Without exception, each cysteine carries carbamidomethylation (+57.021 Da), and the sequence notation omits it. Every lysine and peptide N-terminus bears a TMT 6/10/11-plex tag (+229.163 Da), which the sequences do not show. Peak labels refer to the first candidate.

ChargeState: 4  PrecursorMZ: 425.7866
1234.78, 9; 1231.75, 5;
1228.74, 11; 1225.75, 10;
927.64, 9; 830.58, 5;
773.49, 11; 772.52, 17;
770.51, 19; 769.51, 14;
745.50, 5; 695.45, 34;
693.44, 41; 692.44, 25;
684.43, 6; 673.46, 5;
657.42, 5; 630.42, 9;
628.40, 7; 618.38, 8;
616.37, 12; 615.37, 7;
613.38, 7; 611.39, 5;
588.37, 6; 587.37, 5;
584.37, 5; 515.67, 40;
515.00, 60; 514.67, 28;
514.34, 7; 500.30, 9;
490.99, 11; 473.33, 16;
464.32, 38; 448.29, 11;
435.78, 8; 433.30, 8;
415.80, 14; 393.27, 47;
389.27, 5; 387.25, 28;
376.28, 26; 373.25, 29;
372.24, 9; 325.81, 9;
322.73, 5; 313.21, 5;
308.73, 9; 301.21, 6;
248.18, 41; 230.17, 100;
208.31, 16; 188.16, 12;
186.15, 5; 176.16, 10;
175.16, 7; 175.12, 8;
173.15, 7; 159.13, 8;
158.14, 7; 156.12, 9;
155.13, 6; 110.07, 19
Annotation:
y1	376.28
y3	830.58
y3²⁺	415.80
y4	927.64
y4²⁺	464.32
b2²⁺	322.73
b3	773.49
b3²⁺	387.25
b4²⁺	435.78
a3	745.50
whole tag	230.17
Candidate peptides:
* GKEPPKK (confidence 90%)
Modified residues: only the fixed ones
Molecular formula: C67[13C]16H142N14[15N]4O18
Precursor error: +0.3 ppm
Matched intensity: 25%
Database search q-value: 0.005
Taxon: Homo sapiens
Precursor neutral mass: 1699.117 Da
Stretches of unproven order: G1-K2, P5-K6

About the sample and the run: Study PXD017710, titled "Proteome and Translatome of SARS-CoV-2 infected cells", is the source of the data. The sample derives from Homo sapiens. Recorded for this sample: run type: fraction series; material: cells; fraction: 6. The digesting enzyme was trypsin. The spectra come from Q Exactive HF, and fragmentation was by HCD.